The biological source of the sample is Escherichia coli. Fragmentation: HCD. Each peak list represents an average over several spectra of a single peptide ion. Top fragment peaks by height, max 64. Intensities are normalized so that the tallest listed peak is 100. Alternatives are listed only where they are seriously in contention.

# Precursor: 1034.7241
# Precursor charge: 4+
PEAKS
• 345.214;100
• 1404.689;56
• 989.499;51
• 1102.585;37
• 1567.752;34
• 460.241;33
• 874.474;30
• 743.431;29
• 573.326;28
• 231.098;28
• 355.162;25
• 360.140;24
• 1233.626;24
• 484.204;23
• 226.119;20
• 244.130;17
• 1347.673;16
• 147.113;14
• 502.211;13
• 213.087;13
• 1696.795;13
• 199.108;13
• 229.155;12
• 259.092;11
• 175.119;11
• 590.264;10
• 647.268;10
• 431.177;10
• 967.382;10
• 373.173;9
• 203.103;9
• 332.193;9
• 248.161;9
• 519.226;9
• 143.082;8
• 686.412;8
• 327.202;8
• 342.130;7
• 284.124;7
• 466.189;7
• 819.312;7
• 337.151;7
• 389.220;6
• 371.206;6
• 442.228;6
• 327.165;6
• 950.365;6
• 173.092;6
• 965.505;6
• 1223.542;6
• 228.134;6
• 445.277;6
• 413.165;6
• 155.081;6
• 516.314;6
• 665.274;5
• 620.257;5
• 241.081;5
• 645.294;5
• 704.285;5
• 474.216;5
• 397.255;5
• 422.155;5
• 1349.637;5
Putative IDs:
  EEPSVVANTVKGGDGNYGYNAATEEYGNM(+15.99)IDMGILDPTK (tentative, 55%)
  EEP(+15.99)SVVANTVKGGDGNYGYNAATEEYGNMIDMGILDPTK (speculative, 35%)
From protein: Chaperonin GroEL (groEL, P0A6F5)
Protein's organism: Escherichia coli
Peak labels for the leading candidate:
y1 147.113
y2 248.161
y3 345.214
y4 460.241
y5 573.326
y6 686.412
y7 743.431
y8 874.474
y9 989.499
y10 1102.585
b2 259.092
y3-H2O 327.202
y4-H2O 442.228
b2-H2O 241.081
a2 231.098
internal AA 143.082
internal AT-H2O 155.081
internal AT 173.092
internal PT 199.108
internal DP 213.087
internal AAT-H2O 226.119
internal AAT 244.130
internal TEE-H2O 342.130
internal TEE 360.140
internal AATE 373.173
internal EEY 422.155
internal ATEE 431.177